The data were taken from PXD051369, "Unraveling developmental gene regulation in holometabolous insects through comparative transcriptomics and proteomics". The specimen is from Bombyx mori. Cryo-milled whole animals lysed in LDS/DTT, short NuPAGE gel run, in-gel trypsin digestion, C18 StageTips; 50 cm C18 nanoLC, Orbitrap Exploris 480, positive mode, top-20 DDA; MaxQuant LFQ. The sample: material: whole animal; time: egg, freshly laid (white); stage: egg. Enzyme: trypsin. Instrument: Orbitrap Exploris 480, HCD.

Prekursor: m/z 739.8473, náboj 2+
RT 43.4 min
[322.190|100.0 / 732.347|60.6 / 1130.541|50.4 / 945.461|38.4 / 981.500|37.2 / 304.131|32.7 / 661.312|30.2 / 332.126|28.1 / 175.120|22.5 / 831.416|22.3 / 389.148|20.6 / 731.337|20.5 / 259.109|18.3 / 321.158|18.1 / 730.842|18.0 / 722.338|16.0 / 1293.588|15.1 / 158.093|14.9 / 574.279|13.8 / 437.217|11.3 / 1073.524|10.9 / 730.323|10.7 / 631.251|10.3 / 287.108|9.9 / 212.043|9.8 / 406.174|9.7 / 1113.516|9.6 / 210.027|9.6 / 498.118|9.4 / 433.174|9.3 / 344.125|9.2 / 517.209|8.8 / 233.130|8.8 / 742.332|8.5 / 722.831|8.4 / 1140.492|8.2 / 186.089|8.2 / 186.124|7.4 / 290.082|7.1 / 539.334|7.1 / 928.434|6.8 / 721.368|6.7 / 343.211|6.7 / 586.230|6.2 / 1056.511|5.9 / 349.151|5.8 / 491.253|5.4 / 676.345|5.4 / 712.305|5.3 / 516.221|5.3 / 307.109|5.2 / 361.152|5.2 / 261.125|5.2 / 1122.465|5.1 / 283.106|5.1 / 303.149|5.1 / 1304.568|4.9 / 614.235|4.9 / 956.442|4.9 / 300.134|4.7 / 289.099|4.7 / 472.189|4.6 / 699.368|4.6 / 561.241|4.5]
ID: [+57.0215]-QYGQNVASHDFR (25%)
Observed mass: 1477.680 Da
Peak assignments: 175.120 -> y1 | 322.190 -> y2 | 437.217 -> y3 | 574.279 -> y4 | 661.312 -> y5 | 732.347 -> y6 | 831.416 -> y7 | 945.461 -> y8 | 1073.524 -> y9 | 1130.541 -> y10 | 186.089 -> b1 | 349.151 -> b2 | 406.174 -> b3 | 1304.568 -> b11 | 928.434 -> y8-NH3 | 1113.516 -> y10-NH3 | 332.126 -> b2-NH3 | 389.148 -> b3-NH3 | 516.221 -> b4-H2O | 517.209 -> b4-NH3 | 631.251 -> b5-NH3 | 730.323 -> b6-NH3 | 158.093 -> a1 | 321.158 -> a2 | 730.842 -> parent-H2O++ | 731.337 -> parent-NH3++ | 300.134 -> internal GQN